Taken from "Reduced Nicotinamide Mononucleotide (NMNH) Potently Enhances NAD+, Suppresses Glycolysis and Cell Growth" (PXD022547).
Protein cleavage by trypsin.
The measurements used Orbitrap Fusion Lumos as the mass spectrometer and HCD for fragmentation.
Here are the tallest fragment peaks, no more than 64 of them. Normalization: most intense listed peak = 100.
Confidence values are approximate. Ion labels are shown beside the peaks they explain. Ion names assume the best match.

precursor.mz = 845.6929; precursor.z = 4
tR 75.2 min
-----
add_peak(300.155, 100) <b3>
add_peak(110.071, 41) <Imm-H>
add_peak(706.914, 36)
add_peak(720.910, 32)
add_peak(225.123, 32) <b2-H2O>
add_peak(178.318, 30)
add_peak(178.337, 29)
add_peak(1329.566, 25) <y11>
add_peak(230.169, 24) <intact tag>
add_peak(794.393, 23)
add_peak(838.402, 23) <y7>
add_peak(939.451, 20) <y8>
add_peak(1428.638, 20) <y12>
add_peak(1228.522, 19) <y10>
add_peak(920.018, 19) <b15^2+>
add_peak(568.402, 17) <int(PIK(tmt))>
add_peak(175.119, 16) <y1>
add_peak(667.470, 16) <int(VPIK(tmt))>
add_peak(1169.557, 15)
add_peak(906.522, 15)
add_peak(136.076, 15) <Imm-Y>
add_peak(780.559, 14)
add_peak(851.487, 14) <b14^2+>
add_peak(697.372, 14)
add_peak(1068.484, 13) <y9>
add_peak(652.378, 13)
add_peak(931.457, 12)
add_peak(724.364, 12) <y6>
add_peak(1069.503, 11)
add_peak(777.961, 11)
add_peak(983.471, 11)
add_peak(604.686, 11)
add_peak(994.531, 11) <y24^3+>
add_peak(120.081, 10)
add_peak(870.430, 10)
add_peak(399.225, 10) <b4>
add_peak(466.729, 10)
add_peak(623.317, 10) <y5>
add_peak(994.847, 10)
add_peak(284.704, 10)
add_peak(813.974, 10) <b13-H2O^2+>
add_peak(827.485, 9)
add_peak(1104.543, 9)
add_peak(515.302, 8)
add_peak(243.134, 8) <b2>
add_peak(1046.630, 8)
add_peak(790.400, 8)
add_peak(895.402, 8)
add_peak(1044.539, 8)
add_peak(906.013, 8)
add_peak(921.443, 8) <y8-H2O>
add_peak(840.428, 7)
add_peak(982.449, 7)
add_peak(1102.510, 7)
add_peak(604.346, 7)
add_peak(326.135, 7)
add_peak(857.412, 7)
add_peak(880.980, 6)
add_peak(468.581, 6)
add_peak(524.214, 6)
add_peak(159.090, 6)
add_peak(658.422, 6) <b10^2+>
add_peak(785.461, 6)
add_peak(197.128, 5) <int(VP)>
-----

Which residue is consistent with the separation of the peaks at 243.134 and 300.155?
The separation is 57.021, consistent with glycine (G) at residue mass 57.021.

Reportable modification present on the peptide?
Yes, as follows: acetylation on the N-terminus, a TMT 6/10/11-plex tag on K7 and carbamidomethylation on C19.

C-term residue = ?
Arginine, R.

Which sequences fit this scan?
1. (ac)-SIGVPIK(tmt)VLHEAEGHIVTC(cam)ETNTGEVYR, 0.99

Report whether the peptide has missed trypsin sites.
Total missed: 1 (after K7).

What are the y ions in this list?
y1, y5, y6, y7, y8, y9, y10, y11, y12 and y24.

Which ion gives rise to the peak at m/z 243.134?
The peak at m/z 243.134 is the ion b2, which here means the first 2 residues (SI), charge 1+.

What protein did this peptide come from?
Small nuclear ribonucleoprotein Sm D3 (SNRPD3, P62318), residues 2 to 29.